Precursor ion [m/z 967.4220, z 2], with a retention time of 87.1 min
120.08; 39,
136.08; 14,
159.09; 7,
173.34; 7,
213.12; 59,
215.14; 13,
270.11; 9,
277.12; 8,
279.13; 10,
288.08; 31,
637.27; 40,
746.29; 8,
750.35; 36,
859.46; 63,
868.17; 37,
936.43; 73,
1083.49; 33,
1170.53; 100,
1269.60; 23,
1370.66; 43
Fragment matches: immonium F 120.08 | immonium W 159.09 | FE internal 277.12 | b3 288.08 | y5 637.27 | b7-H2O 746.29 | y6 750.35 | y7 936.43 | y8 1083.49 | y9 1170.53 | y10 1269.60 | y11 1370.66
Assignment: GDDFETVSFWLSNTC(cam)R - 99%
PTMs: carbamidomethylation on C15; Formula: C84H120N22O29S; Calculated monoisotopic mass: 1932.8312 Da; Error: -0.9 ppm; Matched intensity: 68%; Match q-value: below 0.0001

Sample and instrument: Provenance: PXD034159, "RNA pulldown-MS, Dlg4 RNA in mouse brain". Organism: Mus musculus. Conditions of this sample: material: brain lysate; extract: RNA pulldown eluate (biotin elution). The protease used was trypsin. Instrument of acquisition: Q Exactive HF.